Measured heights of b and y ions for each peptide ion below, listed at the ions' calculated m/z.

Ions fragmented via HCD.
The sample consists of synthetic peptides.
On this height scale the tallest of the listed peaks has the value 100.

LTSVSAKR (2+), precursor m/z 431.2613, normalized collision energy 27
	175.119[40] <y1>
	215.139[52] <b2>
	280.679[4] <y5²⁺>
	324.195[32] <y6²⁺>
	374.251[4] <y3>
	374.719[35] <y7²⁺>
	461.283[33] <y4>
	560.352[15] <y5>
	647.383[100] <y6>
	748.431[26] <y7>

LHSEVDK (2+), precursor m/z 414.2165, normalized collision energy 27
	147.113[21] <y1>
	251.150[55] <b2>
	262.140[16] <y2>
	338.182[3] <b3>
	357.674[100] <y6²⁺>
	361.208[9] <y3>
	467.225[4] <b4>
	490.251[4] <y4>
	566.293[4] <b5>
	577.283[73] <y5>
	681.320[9] <b6>
	714.342[13] <y6>

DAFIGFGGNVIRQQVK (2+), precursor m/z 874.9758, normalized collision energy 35
	147.113[36] <y1>
	187.071[25] <b2>
	246.181[14] <y2>
	334.140[100] <b3>
	447.224[7] <b4>
	504.245[14] <b5>
	549.823[7] <y10²⁺>
	623.357[12] <y11²⁺>
	651.314[4] <b6>
	651.867[23] <y12²⁺>
	658.399[17] <y5>
	708.410[20] <y13²⁺>
	771.484[17] <y6>
	781.944[7] <y14²⁺>
	817.462[7] <y15²⁺>
	870.552[7] <y7>
	984.595[8] <y8>
	1041.616[20] <y9>
	1098.638[69] <y10>
	1245.706[23] <y11>
	1302.728[89] <y12>
	1415.812[9] <y13>

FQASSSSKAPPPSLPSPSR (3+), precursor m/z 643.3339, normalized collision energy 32
	175.119[3] <y1>
	180.106[1] <y3²⁺>
	272.148[13] <y5²⁺>
	276.134[61] <b2>
	328.690[1] <y6²⁺>
	347.171[14] <b3>
	359.204[7] <y3>
	420.732[6] <y8²⁺>
	434.203[3] <b4>
	446.236[6] <y4>
	469.259[36] <y9²⁺>
	496.246[3] <b10²⁺>
	517.785[42] <y10²⁺>
	543.289[72] <y5>
	544.772[2] <b11²⁺>
	553.304[2] <y11²⁺>
	617.351[2] <y12²⁺>
	636.815[1] <b13²⁺>
	656.373[6] <y6>
	660.867[2] <y13²⁺>
	695.299[1] <b7>
	704.383[2] <y14²⁺>
	743.405[13] <y7>
	747.899[4] <y15²⁺>
	791.415[10] <y16²⁺>
	823.394[7] <b8>
	826.934[29] <y17²⁺>
	840.457[55] <y8>
	890.963[1] <y18²⁺>
	894.432[17] <b9>
	937.510[38] <y9>
	991.484[3] <b10>
	1034.563[100] <y10>
	1105.600[23] <y11>
	1233.695[2] <y12>
	1272.622[2] <b13>
	1385.706[1] <b14>
	1407.759[1] <y14>

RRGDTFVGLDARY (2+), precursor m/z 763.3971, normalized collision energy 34
	182.081[1] <y1>
	313.210[10] <b2>
	338.182[3] <y2>
	370.231[2] <b3>
	409.219[100] <y3>
	416.725[1] <b7²⁺>
	445.236[1] <b8²⁺>
	485.258[8] <b4>
	501.778[1] <b9²⁺>
	524.246[2] <y4>
	559.291[16] <b10²⁺>
	586.306[1] <b5>
	594.810[2] <b11²⁺>
	672.860[19] <b12²⁺>
	685.347[14] <y12²⁺>
	694.352[3] <y6>
	733.374[8] <b6>
	793.420[2] <y7>
	832.442[1] <b7>
	889.464[1] <b8>
	940.489[2] <y8>
	1002.548[3] <b9>
	1041.536[14] <y9>
	1117.575[13] <b10>
	1156.563[1] <y10>
	1188.612[1] <b11>
	1213.585[5] <y11>